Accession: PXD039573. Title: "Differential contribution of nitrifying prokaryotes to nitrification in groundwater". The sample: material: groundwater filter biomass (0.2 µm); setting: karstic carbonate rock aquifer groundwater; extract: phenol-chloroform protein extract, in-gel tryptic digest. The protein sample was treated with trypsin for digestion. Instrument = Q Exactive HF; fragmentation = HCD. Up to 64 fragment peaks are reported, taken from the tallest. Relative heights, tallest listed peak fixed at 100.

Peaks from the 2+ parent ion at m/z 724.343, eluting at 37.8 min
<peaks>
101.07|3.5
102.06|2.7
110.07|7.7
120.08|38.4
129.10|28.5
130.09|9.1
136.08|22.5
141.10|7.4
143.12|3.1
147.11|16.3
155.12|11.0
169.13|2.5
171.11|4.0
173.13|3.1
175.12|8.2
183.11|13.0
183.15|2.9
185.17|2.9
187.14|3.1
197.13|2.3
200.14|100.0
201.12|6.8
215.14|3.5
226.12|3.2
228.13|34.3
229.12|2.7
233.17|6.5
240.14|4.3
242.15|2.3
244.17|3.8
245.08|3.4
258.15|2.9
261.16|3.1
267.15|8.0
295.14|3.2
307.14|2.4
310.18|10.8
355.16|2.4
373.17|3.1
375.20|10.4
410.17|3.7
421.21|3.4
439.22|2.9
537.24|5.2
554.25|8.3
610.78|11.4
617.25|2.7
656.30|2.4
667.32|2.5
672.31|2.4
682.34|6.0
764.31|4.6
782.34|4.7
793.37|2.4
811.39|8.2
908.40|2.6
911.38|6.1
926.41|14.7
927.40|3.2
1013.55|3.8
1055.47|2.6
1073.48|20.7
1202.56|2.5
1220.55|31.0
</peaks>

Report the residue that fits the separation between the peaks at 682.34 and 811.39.
The interval measures 129.05 and matches glutamate (E), residue mass 129.04.

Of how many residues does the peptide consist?
Length: 11 residues.

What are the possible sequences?
1. NIFFDEKDEYK: near certain, 99%

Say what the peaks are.
102.06 (immonium E) | 120.08 (immonium F) | 129.10 (y1-H2O) | 130.09 (y1-NH3) | 136.08 (immonium Y) | 147.11 (y1) | 200.14 (a2) | 228.13 (b2) | 233.17 (internal IF-CO) | 240.14 (internal EK-H2O) | 245.08 (internal DE) | 258.15 (internal EK) | 261.16 (internal IF) | 267.15 (internal FF-CO) | 295.14 (internal FF) | 310.18 (y2) | 355.16 (internal DEK-H2O) | 373.17 (internal DEK) | 375.20 (b3) | 410.17 (internal FFD) | 421.21 (y3-H2O) | 439.22 (y3) | 537.24 (y8(2+)) | 554.25 (y4) | 610.78 (y9(2+)) | 667.32 (y10(2+)) | 682.34 (y5) | 793.37 (y6-H2O) | 811.39 (y6) | 908.40 (y7-H2O) | 926.41 (y7) | 1055.47 (y8-H2O) | 1073.48 (y8) | 1220.55 (y9)

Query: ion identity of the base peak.
m/z 200.14 is a2: the first 2 residues (NI), charge 1+, minus CO.

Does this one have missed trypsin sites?
Uncut after K7; total 1.